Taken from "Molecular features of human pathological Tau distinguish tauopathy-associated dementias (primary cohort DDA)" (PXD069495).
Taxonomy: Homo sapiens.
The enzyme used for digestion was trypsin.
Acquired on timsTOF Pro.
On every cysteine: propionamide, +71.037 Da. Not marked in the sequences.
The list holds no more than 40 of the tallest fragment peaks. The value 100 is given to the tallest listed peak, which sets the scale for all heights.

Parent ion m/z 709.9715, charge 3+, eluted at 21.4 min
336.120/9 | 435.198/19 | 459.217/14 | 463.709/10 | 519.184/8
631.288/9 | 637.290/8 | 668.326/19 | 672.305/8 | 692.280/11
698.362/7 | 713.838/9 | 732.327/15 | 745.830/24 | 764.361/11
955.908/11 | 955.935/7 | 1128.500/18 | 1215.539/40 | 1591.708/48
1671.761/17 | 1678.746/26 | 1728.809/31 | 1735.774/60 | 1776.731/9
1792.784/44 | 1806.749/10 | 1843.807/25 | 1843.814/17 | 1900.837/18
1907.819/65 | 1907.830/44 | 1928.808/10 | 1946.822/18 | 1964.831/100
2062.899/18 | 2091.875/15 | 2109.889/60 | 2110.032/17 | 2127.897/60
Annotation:
m/z 459.22: y3 +HM(ox)R
m/z 732.33: y5 +CV
m/z 435.20: y6++ +H
m/z 463.71: y7++ +G
m/z 1128.50: y9 +TT
m/z 1215.54: y10 +S
m/z 672.31: y11++ +Q
m/z 745.83: y12++ +F
m/z 1591.71: y13 +T
m/z 1678.75: y14 +S
m/z 1735.77: y15 +G
m/z 1792.78: y16 +G
m/z 1907.82: y17 +D
m/z 1964.83: y18 +G
m/z 336.12: b3 +YGD
m/z 1806.75: b17
m/z 713.84: y12-CH4SO++
m/z 1671.76: y15-CH4SO
m/z 1843.81: y17-CH4SO
m/z 1900.84: y18-CH4SO
m/z 1946.82: y18-H2O
m/z 519.18: b6-H2O
m/z 2127.90: precursor
Rank 1: YGDGGSTFQSTTGHCVHM(ox)R
How sure: confident
Formula: C87H130N28O31S2; Theoretical neutral mass: 2126.8898 Da; Precursor error: +1.3 ppm; Explained intensity: 68%; Cleavages seen: 15 of 18; Source protein: Heterogeneous nuclear ribonucleoprotein H (HNRNPH1, P31943); Species: Homo sapiens; Order taken from the database: C15-V16, M18-R19